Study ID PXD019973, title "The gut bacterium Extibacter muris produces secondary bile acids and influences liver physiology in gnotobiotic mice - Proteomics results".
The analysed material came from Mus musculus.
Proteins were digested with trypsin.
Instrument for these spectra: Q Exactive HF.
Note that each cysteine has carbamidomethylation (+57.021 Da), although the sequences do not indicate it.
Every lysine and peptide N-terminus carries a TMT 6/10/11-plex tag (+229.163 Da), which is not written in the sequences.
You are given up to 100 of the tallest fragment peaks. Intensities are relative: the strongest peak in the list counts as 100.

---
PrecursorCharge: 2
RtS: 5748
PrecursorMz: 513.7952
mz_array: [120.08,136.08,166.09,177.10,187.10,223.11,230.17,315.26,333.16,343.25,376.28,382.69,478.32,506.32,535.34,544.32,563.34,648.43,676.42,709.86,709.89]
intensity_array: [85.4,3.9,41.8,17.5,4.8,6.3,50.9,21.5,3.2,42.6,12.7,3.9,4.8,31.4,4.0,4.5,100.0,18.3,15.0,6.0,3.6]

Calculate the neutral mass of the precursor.
1025.576 Da, the result of (m/z minus 1.00728) times 2.

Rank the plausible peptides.
LYGIQGF
Assignment confidence: 99%

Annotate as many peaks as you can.
166.09: y1
223.11: y2
343.25: b1
506.32: b2
563.34: b3
676.42: b4
333.16: y3-H2O
315.26: a1
478.32: a2
535.34: a3
648.43: a4
120.08: imm. F
136.08: imm. Y
230.17: intact tag

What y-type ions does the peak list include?
y1 and y2.

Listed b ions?
b1, b2, b3 and b4.

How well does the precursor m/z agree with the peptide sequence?
The m/z calculates to 513.7947, so the error is +0.9 ppm.

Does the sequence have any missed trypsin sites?
No missed sites.